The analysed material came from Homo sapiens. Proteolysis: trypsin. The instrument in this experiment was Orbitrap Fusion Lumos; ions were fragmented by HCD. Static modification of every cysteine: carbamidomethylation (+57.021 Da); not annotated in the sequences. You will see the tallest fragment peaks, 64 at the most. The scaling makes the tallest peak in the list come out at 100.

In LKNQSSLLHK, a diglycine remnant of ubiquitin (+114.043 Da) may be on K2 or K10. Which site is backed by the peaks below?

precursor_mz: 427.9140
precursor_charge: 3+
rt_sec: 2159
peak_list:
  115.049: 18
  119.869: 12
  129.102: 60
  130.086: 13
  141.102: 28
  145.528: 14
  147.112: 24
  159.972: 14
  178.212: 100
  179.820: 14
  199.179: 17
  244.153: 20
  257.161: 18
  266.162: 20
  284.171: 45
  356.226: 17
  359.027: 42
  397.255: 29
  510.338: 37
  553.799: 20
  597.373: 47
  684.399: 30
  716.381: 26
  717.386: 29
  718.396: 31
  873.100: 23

Modified at K2: LK(+114.04)NQSSLLHK. The ions y2 at 284.171, y4 at 510.338 and y5 at 597.373 fit K2 and not K10.

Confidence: confident
Ions assigned: y1-H2O = 129.10, y5 = 597.37, y2 = 284.17, y4 = 510.34, y6 = 684.40, y3 = 397.26, y1 = 147.11, y2-H2O = 266.16, b2 = 356.23, y1-NH3 = 130.09